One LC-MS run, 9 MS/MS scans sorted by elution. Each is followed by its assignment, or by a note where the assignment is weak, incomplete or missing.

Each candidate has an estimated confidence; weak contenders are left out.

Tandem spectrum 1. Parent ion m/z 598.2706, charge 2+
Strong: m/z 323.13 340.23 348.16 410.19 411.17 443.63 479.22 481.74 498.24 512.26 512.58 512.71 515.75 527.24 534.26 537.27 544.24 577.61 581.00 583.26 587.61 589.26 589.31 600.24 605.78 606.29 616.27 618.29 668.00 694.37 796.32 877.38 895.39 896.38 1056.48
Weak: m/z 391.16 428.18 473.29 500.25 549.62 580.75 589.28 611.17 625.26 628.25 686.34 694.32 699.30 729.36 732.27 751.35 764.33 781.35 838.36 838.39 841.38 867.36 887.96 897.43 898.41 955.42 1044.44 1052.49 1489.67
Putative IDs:
1) SGGVGGSNTNW[+31.9898]K - 0.85
Assignments: 895.39 = y8, 589.26 = p-H2O++, 877.38 = y8-H2O, 411.17 = y7-NH3++, 479.22 = y3, 616.27 = b8, 348.16 = y2-NH3, 838.36 = y7, 764.33 = y6-NH3, 694.32 = y5, 781.35 = y6, 699.30 = b9-H2O

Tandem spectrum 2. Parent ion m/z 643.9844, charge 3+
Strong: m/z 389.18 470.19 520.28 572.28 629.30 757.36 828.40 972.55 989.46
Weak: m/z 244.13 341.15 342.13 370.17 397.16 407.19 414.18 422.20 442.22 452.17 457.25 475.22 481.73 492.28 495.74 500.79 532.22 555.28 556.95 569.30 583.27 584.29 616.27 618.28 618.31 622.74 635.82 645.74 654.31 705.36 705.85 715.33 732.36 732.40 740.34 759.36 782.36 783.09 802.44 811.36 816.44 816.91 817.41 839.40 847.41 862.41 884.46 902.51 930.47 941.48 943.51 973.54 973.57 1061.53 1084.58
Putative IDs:
1) [+57.0215]-VSYIPDEQIAQGPENGR - 0.70
Assignments: 629.30 = y6, 757.36 = y7, 470.19 = int(PDEQ), 389.18 = b3-H2O, 520.28 = b4, 828.40 = y8, 572.28 = y5, 989.46 = b8, 407.19 = b3, 941.48 = y9, 583.27 = int(PDEQI), 342.13 = int(PDE), 740.34 = y7-NH3, 492.28 = a4, 370.17 = y7-H2O++, 811.36 = y8-NH3, 475.22 = y4, 705.85 = y13++, 732.36 = b6, 341.15 = int(PEN), 244.13 = b2, 654.31 = int(PDEQIA)

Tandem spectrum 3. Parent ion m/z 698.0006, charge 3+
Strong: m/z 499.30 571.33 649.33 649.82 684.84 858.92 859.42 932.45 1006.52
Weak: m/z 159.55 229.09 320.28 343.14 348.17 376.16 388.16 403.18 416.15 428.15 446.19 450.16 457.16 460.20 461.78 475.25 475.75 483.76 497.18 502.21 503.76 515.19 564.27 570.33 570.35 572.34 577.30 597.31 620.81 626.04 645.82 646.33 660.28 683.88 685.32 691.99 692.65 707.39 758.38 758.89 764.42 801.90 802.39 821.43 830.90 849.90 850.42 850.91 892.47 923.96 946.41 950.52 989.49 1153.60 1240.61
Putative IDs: unidentified

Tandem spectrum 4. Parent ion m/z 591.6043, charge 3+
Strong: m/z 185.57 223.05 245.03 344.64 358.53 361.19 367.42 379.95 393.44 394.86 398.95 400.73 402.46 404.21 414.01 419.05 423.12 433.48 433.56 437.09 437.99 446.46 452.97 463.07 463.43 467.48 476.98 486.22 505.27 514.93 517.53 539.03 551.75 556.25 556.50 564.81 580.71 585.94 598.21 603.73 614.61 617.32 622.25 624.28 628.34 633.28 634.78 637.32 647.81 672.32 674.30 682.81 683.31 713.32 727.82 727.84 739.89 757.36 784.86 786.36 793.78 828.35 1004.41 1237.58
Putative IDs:
1) GFGFVYFQNH[+57.0215]DAADK - 0.30
2) GFGFVYFQNHD[+57.0215]AADK - 0.05
Assignments for the leading candidate: 633.28 = y10++, 784.86 = y13++, 551.75 = y9++, 683.31 = y11++ isotope, 682.81 = y11++, 404.21 = y4, 674.30 = y11-NH3++, 585.94 = p-NH3+++, 624.28 = y10-H2O++, 713.32 = y6

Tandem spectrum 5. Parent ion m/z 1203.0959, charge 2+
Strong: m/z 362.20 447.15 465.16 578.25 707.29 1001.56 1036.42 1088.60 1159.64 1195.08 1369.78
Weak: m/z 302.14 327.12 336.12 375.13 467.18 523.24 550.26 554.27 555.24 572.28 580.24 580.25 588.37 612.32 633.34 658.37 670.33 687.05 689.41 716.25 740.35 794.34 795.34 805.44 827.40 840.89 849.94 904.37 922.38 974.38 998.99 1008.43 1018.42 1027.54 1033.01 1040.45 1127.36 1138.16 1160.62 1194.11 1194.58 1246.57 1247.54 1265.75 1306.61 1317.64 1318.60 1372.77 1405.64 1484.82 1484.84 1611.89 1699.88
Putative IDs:
1) [+57.0215]-DYEIESQNPLASPTNTLLGSAK - 0.75
Assignments: 1088.60 = y11, 465.16 = b3, 1036.42 = b8, 1001.56 = y10, 578.25 = b4, 1369.78 = y14, 707.29 = b5, 362.20 = y4, 447.15 = b3-H2O, 1159.64 = y12, 922.38 = b7, 1194.11 = p-H2O++, 1246.57 = b10, 588.37 = y6, 1194.58 = p-NH3++, 904.37 = b7-H2O, 689.41 = y7, 336.12 = b2, 1018.42 = b8-H2O, 1008.43 = a8, 1611.89 = y16, 550.26 = a4, 849.94 = y17++

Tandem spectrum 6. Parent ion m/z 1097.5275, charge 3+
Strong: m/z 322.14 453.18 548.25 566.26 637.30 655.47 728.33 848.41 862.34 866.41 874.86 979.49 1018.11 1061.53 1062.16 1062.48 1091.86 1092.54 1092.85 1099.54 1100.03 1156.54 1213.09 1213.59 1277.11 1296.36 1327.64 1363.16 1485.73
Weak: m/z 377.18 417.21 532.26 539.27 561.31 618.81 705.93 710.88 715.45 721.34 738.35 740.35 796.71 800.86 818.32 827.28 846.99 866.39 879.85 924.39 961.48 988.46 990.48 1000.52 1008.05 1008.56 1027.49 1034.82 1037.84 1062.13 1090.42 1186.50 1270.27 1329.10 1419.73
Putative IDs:
1) SSFMLATQLNPLVEEEQLSSNC[+57.0215]VC[+57.0215]QIHR - 0.90
Assignments: 1327.64 = y22++, 566.26 = b5, 1363.16 = y23++, 1213.59 = y20++ isotope, 1156.54 = y19++, 1091.86 = p-NH3+++, 1277.11 = y21++, 637.30 = b6, 866.41 = b8, 1213.09 = y20++, 322.14 = b3, 979.49 = b9, 453.18 = b4, 548.25 = b5-H2O, 738.35 = b7, 961.48 = b9-H2O, 990.48 = y25+++

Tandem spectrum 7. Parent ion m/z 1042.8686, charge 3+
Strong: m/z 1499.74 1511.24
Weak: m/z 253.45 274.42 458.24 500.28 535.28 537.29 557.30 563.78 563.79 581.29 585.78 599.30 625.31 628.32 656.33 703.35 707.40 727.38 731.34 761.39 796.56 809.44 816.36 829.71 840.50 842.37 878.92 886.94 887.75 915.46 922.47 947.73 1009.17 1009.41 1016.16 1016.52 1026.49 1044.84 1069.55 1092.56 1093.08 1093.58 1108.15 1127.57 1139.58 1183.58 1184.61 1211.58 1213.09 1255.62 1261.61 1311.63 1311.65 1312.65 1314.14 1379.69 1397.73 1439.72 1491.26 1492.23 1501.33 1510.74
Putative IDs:
1) KELEQVCNPIISGLYQGAGGPGPGGFGAQGPK - 0.90
Assignments: 1499.74 = y31++, 535.28 = y12++, 1069.55 = y12, 557.30 = y6, 1183.58 = y14, 563.79 = y13++, 886.94 = y20++, 761.39 = y8, 915.46 = y10, 656.33 = y16++, 458.24 = y10++, 1314.14 = b27++, 500.28 = b4, 1439.72 = y17, 1312.65 = y16 isotope, 1311.65 = y16

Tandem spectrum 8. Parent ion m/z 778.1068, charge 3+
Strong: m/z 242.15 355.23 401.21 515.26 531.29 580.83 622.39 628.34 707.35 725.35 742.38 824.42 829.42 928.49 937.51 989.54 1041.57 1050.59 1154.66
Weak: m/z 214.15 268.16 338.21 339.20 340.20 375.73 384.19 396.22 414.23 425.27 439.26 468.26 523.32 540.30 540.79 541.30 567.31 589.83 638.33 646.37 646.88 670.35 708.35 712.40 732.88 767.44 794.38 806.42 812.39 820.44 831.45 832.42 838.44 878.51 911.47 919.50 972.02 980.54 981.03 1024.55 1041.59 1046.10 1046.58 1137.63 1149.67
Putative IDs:
1) [+57.0215]-IAIPGLAGAGNSVLLVSNLNPER - 0.70
Assignments: 829.42 = y7, 515.26 = y4, 401.21 = y3, 928.49 = y8, 355.23 = b3, 989.54 = y20++, 242.15 = b2, 1041.57 = y9, 1154.66 = y10, 742.38 = y6, 725.35 = y6-NH3, 628.34 = y5, 622.39 = b6, 214.15 = a2, 981.03 = y20-NH3++, 384.19 = y3-NH3, 339.20 = int(AIPG), 812.39 = y7-NH3, 878.51 = b10, 820.44 = y16++, 1046.10 = y21++, 1024.55 = y9-NH3, 268.16 = int(IPG), 980.54 = y20-H2O++, 1137.63 = y10-NH3, 396.22 = int(PGLAG), 414.23 = int(NSVL), 911.47 = y8-NH3

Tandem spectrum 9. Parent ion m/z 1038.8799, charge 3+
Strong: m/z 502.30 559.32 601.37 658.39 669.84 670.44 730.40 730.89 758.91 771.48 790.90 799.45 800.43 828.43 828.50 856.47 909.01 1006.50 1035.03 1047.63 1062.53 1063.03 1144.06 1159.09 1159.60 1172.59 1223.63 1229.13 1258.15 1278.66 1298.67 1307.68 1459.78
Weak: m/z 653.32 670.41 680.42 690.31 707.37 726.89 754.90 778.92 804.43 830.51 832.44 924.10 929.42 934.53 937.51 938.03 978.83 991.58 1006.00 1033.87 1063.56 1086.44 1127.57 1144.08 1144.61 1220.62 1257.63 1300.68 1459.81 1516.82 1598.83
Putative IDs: none found

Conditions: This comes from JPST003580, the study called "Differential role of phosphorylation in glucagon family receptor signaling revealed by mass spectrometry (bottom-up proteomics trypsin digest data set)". The sample under study is from Homo sapiens. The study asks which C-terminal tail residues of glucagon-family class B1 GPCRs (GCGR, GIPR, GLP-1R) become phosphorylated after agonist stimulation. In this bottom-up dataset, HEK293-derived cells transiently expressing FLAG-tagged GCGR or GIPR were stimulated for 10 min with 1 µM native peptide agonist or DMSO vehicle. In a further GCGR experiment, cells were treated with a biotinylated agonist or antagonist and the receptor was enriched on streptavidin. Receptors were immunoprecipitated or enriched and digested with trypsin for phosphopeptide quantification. FreeStyle 293-F lysates; anti-FLAG (or streptavidin) enrichment on AssayMap Bravo; reduction, alkylation, trypsin/Lys-C digest; nanoElute C18 80 min gradient on timsTOF Pro, DDA-PASEF and DIA-PASEF; Mascot search and Skyline quantification. Conditions of this sample: strain: FreeStyle 293-F; material: cells; treatment: biotinylated GCGR antagonist; dose: 1 µM; time: 10 min. Digestion: trypsin.